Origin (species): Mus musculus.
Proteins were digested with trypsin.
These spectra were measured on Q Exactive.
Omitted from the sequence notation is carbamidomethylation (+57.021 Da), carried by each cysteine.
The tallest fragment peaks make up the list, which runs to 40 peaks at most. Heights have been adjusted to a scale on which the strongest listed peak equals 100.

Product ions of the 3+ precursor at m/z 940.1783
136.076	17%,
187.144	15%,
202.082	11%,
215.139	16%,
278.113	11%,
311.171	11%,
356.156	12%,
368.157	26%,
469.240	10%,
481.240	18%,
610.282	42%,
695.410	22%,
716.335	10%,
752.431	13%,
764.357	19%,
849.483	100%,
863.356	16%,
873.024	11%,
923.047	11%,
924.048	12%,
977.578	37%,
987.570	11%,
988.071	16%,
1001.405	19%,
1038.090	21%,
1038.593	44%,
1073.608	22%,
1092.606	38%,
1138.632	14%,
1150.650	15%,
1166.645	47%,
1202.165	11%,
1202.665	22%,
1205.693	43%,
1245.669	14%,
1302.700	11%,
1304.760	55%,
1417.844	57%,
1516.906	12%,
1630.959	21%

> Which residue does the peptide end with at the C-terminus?
Lysine (K).

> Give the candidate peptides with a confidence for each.
LTNSAGEATETLNVIVLDKPGPPTGPVK
ID confidence: 99%
Alternative assignments: none found

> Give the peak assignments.
a2 (187.144), internal-NS (202.082), b2 (215.139), b3-H2O (311.171), b5-H2O (469.240), y7 (695.410), y8 (752.431), y9 (849.483), y18++ (923.047), y10 (977.578), y19++ (987.570), y19++ M+1 (988.071), y20++ (1038.090), y20++ M+1 (1038.593), y21++ (1073.608), y11 (1092.606), y23++ (1166.645), y24++ (1202.165), y24++ M+1 (1202.665), y12 (1205.693), y25++ (1245.669), y26++ (1302.700), y13 (1304.760), y14 (1417.844), y15 (1516.906), y16 (1630.959)

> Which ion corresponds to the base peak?
It is y9 at m/z 849.483: the last 9 residues (PGPPTGPVK), charge 1+.